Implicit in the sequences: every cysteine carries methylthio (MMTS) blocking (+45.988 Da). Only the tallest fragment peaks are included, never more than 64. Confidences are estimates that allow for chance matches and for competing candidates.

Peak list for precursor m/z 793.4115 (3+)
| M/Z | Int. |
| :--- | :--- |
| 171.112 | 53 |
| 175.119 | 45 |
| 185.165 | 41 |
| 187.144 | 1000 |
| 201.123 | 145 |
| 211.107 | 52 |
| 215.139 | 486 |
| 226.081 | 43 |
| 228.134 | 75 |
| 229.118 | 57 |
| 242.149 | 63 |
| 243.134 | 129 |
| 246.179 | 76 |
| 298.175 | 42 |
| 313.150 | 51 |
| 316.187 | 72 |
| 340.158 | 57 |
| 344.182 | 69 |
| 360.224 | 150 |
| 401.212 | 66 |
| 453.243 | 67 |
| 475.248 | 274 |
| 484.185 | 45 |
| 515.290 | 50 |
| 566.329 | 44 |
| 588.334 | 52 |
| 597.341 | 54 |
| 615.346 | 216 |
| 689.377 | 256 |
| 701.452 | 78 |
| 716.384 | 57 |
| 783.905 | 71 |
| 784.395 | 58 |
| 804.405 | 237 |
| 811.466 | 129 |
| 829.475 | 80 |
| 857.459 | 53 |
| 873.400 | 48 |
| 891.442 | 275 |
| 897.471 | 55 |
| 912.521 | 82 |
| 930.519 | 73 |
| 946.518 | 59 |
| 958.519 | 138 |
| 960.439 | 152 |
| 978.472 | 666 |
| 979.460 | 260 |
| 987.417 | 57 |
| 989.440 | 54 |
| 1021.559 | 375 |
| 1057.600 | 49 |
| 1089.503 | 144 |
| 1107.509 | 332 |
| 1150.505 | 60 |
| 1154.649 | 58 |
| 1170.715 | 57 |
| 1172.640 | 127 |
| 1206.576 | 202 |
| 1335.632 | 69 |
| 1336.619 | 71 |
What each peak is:
m/z 246.179: y2
m/z 360.224: y3
m/z 475.248: y4
m/z 588.334: y5
m/z 689.377: y6
m/z 804.405: y7
m/z 891.442: y8
m/z 978.472: y9
m/z 1107.509: y10
m/z 1206.576: y11
m/z 1335.632: y12
m/z 215.139: b2
m/z 316.187: b3
m/z 615.346: b5
m/z 716.384: b6
m/z 829.475: b7
m/z 930.519: b8
m/z 1172.640: b10
m/z 1089.503: y10-18
m/z 298.175: b3-18
m/z 811.466: b7-18
m/z 912.521: b8-18
m/z 1154.649: b10-18
m/z 187.144: a2
m/z 201.123: internal EV-28
m/z 211.107: internal EV-18
m/z 229.118: internal EV
m/z 243.134: internal LE
m/z 344.182: internal K(glut)T
Possible sequences:
* TLTGK(glut)TITLEVESSDTIDNVK (prob. 0.90)
Calculated monoisotopic mass: 2377.2112 Da | Share of listed intensity explained: 70% | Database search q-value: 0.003 | Neutral mass: 2377.213 Da | Order not fixed by the main ion series: T1-L2, G4-K5, V20-K21

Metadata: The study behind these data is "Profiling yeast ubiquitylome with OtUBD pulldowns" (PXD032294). The sample derives from Saccharomyces cerevisiae. Enzyme: trypsin. Data were collected on Q Exactive.